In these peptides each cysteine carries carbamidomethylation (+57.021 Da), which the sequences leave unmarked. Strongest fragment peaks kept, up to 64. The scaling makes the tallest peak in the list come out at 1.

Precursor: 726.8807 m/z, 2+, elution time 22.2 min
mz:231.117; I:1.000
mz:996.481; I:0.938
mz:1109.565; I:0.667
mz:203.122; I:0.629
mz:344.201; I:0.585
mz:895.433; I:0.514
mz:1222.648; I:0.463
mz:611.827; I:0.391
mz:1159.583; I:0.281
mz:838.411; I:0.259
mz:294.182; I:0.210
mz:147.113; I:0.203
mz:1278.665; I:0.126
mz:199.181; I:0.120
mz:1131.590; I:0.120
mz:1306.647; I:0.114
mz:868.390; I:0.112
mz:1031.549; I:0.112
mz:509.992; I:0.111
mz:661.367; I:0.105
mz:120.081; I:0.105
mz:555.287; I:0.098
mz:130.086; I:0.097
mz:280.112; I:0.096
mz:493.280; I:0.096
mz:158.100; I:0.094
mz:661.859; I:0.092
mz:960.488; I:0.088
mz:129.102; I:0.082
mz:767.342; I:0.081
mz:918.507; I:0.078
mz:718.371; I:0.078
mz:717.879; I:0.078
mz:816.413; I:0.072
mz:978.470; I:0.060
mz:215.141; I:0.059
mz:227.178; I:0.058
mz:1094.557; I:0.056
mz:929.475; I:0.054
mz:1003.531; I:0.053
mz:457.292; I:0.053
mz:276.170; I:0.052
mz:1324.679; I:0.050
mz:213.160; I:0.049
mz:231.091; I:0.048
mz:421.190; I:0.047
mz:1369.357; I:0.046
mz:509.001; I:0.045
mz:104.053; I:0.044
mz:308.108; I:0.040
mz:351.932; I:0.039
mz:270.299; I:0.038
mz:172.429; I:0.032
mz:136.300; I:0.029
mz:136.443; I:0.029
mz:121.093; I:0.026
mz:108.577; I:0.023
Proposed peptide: MVIITGPPEAQFK, carrying a sodium ion in place of a proton (+21.982 Da) at an undetermined site
Probability: 90%
What each peak is:
  147.113 y1 +K
  294.182 y2 +F
  493.280 y4 +AQ
  838.411 y7 +PPE[Cation:Na]
  895.433 y8 +G
  996.481 y9 +T
  1109.565 y10 +I
  555.287 y10^2+
  1222.648 y11 +I
  611.827 y11^2+
  661.367 y12^2+ +V
  231.117 b2 +MV
  344.201 b3 +I
  960.488 b9
  1159.583 b11 +AQ
  1306.647 b12 +F
  129.102 y1-H2O
  130.086 y1-NH3
  276.170 y2-H2O
  978.470 y9-H2O
  203.122 a2
  1131.590 a11
  1278.665 a12
  717.879 prec-H2O^2+
  718.371 prec-NH3^2+
  199.181 internal II-CO
  213.160 internal VI
  215.141 internal IT
  227.178 internal II
  104.053 imm. M
  120.081 imm. F

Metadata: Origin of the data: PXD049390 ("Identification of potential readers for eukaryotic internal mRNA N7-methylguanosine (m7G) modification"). The biological source of the sample is Homo sapiens. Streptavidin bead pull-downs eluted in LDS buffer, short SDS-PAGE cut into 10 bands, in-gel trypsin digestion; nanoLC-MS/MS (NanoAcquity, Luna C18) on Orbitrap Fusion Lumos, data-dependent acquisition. Conditions of this sample: strain: HepG2; material: cell lysate; extract: biotinylated RNA probe streptavidin pull-down; fraction: gel band 04. The peptides come from proteins digested with trypsin. The instrument used was Orbitrap Fusion Lumos.